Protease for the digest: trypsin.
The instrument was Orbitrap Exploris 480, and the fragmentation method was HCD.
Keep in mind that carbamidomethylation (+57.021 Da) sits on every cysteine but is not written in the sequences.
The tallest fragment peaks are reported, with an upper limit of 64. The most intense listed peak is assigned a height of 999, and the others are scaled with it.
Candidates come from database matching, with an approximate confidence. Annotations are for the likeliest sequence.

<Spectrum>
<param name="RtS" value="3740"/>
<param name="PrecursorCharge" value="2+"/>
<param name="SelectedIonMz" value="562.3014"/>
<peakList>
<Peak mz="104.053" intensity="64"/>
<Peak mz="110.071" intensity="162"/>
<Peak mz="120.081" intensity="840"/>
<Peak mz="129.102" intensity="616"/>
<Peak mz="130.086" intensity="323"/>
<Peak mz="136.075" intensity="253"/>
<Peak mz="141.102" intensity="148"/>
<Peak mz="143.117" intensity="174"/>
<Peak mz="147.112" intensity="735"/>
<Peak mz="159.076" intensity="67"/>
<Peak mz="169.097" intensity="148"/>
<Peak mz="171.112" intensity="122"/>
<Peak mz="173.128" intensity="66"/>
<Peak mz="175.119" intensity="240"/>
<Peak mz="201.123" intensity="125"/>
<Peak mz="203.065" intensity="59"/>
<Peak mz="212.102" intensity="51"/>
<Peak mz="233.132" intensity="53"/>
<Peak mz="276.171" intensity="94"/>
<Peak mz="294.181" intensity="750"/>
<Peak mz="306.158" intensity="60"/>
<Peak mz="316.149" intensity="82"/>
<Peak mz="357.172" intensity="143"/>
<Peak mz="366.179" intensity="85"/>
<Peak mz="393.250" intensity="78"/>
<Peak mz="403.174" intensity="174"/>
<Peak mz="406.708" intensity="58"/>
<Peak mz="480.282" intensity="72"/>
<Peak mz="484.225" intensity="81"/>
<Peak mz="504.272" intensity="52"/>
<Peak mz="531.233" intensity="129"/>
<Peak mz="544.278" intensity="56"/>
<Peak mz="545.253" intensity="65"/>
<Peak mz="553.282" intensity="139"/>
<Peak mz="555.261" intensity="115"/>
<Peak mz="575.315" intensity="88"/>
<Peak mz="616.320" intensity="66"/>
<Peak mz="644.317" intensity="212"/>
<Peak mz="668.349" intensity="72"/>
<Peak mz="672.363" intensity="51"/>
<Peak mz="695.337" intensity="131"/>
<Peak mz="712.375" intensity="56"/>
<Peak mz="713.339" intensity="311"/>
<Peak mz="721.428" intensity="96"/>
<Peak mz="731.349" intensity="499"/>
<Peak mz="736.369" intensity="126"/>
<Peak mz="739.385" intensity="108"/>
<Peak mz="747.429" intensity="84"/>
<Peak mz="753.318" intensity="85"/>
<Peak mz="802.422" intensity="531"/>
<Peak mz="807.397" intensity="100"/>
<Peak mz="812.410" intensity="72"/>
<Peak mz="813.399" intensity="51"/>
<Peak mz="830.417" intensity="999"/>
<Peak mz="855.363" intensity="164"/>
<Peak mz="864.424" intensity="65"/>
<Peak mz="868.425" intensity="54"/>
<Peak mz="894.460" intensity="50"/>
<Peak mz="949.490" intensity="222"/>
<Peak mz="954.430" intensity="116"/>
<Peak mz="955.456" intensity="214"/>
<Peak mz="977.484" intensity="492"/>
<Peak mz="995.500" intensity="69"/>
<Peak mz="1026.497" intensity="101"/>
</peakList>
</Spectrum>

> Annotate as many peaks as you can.
147.112 -> y(1), 294.181 -> y(2), 393.250 -> y(3), 480.282 -> y(4), 721.428 -> y(7), 403.174 -> b(3), 531.233 -> b(5), 644.317 -> b(6), 731.349 -> b(7), 366.179 -> b(7)^2, 830.417 -> b(8), 977.484 -> b(9), 129.102 -> y(1)-18, 130.086 -> y(1)-17, 276.171 -> y(2)-18, 713.339 -> b(7)-18, 357.172 -> b(7)-18^2, 812.410 -> b(8)-18, 406.708 -> b(8)-18^2, 616.320 -> a(6), 802.422 -> a(8), 949.490 -> a(9), 173.128 -> internal IS-28, 201.123 -> internal IS, 104.053 -> Imm-M, 120.081 -> Imm-F

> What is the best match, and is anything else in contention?
RMDGAISVFK
Est. probability: 0.99
Competing matches: n/a

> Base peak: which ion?
Peak at m/z 830.417, assigned b(8): the first 8 residues (RMDGAISV), charge 1+.

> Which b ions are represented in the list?
b3, b5, b6, b7, b8 and b9.